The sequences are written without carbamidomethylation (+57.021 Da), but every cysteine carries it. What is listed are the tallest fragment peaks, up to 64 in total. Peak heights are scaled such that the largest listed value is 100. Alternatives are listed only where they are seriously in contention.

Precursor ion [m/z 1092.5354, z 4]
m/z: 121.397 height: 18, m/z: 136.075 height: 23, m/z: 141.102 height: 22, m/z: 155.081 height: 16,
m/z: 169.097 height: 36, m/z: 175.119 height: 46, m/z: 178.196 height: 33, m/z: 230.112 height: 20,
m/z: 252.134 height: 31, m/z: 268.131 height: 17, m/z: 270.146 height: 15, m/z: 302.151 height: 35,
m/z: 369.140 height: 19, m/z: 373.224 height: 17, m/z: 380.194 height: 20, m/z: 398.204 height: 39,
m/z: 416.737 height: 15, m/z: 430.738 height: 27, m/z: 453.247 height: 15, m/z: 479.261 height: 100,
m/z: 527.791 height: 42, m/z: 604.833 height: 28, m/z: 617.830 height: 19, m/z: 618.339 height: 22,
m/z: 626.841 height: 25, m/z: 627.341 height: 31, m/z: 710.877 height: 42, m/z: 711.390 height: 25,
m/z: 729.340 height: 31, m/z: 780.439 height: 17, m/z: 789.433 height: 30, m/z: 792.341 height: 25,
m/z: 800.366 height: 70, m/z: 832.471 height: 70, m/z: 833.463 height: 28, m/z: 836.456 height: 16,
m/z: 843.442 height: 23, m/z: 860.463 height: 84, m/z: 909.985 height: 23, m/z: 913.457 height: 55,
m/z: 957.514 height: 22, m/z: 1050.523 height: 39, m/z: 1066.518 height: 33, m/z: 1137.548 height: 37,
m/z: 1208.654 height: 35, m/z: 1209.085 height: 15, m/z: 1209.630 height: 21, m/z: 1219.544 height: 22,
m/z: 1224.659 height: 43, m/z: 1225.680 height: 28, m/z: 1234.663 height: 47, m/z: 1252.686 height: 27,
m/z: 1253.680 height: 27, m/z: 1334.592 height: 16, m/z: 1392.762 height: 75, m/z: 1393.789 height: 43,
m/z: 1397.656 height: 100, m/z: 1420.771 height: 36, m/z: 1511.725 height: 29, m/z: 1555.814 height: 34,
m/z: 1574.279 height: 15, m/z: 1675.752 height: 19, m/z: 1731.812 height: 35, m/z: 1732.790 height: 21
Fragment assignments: 175.119: y1 +R | 729.340: y5 | 800.366: y6 +A | 913.457: y7 +L | 1050.523: y8 +H | 1137.548: y9 +S | 1397.656: y11 +PY | 1511.725: y12 +N | 1731.812: y14 +GY | 1066.518: y18^2+ | 1209.085: y21^2+ +PST | 270.146: internal TPA | 302.151: internal PGF | 136.075: Imm-Y
Putative peptide: [Dimethyl]-SK[Dimethyl]RPSYAPPPTPAPATQM[Oxidation]PSTPGFVGYNPYSHLAYNNYR, probability 40%
Observed mass: 4366.112 Da

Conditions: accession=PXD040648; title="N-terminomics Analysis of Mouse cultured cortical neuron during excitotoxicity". The sample under study is from Mus musculus. Sample conditions: strain: C57BL/6; material: primary cortical neurons (embryonic, 7 days in vitro); medium: neurobasal medium with B27; extract: N-terminal peptide enrichment (TAILS); fraction: fraction 1. Protease used: trypsin. Acquisition: HCD on LTQ Orbitrap.